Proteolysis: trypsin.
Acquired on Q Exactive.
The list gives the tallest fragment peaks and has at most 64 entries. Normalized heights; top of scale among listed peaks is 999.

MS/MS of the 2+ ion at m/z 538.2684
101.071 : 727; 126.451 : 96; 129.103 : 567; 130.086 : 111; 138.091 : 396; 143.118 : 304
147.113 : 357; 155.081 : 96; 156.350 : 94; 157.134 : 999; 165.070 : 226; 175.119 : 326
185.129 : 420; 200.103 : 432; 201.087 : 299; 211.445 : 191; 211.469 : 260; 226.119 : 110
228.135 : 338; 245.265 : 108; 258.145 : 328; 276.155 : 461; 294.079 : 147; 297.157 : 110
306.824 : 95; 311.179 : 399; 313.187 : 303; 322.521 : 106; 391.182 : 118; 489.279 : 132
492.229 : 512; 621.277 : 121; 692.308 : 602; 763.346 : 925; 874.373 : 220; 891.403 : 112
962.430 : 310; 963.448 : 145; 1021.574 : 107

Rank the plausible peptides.
LAQAAETDEK (0.99)

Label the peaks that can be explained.
157.134  a2
763.346  y7
101.071  imm. Q
692.308  y6
129.103  y1-H2O
492.229  y4
276.155  y2
200.103  AQ internal
185.129  b2
147.113  y1
258.145  y2-H2O
313.187  b3
201.087  AE internal
874.373  y8-NH3
621.277  y5
391.182  y3
891.403  y8
130.086  y1-NH3

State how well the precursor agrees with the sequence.
The computed m/z is 538.2669; the error is therefore +2.7 ppm.